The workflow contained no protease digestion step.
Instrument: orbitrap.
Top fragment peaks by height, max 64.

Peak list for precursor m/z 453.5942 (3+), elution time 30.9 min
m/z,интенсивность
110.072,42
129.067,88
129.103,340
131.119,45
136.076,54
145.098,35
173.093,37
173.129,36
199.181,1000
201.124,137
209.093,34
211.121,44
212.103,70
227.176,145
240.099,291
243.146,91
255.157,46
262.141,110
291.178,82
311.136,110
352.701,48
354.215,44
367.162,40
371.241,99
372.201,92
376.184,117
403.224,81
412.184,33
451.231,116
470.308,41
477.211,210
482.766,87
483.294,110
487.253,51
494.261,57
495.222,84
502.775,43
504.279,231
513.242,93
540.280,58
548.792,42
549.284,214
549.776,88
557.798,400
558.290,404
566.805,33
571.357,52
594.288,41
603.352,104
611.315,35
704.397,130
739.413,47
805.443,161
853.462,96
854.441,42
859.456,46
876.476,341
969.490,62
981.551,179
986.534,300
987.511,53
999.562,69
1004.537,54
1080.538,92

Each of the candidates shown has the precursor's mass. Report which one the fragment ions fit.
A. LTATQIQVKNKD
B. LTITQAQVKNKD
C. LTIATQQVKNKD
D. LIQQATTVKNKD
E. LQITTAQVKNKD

Option: D; peptide: LIQQATTVKNKD.

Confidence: 99%
Marked peaks: a(2) at 199.181, y(10)-17^2 at 558.290, y(10)-18^2 at 557.798, y(8) at 876.476, y(9)-18 at 986.534, y(4) at 504.279, y(7) at 805.443, b(2) at 227.176, int. TV at 201.124, y(6) at 704.397, y(3) at 376.184, b(4) at 483.294, y(2) at 262.141, y(5) at 603.352, int. KNK at 371.241, int. KN at 243.146, y(7)^2 at 403.224, y(9)-17^2 at 494.261, y(9) at 1004.537, y(9)-17 at 987.511, y(4)-17 at 487.253, y(6)^2 at 352.701, y(8)-17 at 859.456, y(9)^2 at 502.775, int. VKNK at 470.308, int. AT at 173.093, int. TV-28 at 173.129, int. AT-28 at 145.098, y(10)^2 at 566.805